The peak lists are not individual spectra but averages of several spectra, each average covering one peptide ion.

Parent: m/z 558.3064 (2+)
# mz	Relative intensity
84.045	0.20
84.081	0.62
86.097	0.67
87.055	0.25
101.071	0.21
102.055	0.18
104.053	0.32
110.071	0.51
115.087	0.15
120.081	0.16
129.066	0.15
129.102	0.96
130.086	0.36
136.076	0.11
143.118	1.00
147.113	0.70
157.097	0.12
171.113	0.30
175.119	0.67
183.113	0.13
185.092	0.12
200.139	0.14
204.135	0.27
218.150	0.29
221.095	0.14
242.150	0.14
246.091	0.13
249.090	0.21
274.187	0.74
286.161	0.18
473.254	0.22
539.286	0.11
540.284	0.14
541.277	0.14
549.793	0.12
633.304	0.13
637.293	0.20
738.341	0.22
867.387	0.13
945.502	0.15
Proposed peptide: GLNEQDKLAK, probable, 90%
Modifications: none
Chemical formula: C47H82N14O17
Matched intensity: 55%
Protein: Phosphonates-binding periplasmic protein (phnD, P16682)
Fragment annotation: 143.118 -> a(2)+ | 129.102 -> y(1)-H2O+ | 147.113 -> y(1)+ | 86.097 -> L/I immonium | 84.081 -> K-NH3 immonium | 130.086 -> y(1)-NH3+ | 171.113 -> b(2)+ | 218.150 -> y(2)+ | 87.055 -> N immonium | 473.254 -> y(8)++ | 101.071 -> Q immonium | 84.045 -> E-H2O immonium | 102.055 -> E immonium | 945.502 -> y(8)+ | 200.139 -> y(2)-H2O+ | 549.793 -> p-NH3++

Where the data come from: Species of origin: Escherichia coli. Peptide fragmentation: HCD.